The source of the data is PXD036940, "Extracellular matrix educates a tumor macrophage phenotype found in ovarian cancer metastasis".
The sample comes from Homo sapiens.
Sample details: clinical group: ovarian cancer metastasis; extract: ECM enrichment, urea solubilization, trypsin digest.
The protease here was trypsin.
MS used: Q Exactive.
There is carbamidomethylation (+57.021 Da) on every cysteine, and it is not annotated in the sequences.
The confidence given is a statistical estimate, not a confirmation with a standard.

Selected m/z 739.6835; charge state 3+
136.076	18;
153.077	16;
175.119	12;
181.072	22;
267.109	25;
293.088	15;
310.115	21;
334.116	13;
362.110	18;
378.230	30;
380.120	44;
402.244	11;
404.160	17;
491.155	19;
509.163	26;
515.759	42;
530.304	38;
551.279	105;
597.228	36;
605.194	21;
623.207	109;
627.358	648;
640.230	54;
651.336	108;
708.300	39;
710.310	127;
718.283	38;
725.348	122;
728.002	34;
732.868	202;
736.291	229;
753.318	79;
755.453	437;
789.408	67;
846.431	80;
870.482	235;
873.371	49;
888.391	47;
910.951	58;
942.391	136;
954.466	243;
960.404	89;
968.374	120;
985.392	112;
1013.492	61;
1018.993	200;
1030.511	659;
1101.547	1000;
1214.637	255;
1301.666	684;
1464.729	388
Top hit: [+43.0058]-HESENLYSIACDKPQQVR
ID confidence: high, 85%
Other contenders: something unlisted (very low, 15%)
Monoisotopic mass: 2216.0280 Da | Error: +0.3 ppm | Matched intensity: 84% | From protein: Collagen alpha-2(VI) chain (COL6A2, P12110) | Location: 767-784 | Taxon: Homo sapiens | Observed mass: 2216.029 Da
Assigned peaks:
1101.547 y9
1301.666 y11
1030.511 y8
627.358 y5
755.453 y6
1464.729 y12
1214.637 y10
954.466 y16(2+)
870.482 y7
736.291 b6-NH3
732.868 y12(2+)
1018.993 y17(2+)
623.207 b5-NH3
651.336 y11(2+)
551.279 y9(2+)
846.431 y14(2+)
753.318 b6
789.408 y13(2+)
1013.492 y8-NH3
910.951 y15(2+)
640.230 b5
515.759 y8(2+)
530.304 y4
378.230 y6(2+)
181.072 b1
310.115 b2
136.076 immonium Y
404.160 int(CDK)
153.077 a1
175.119 y1
402.244 y3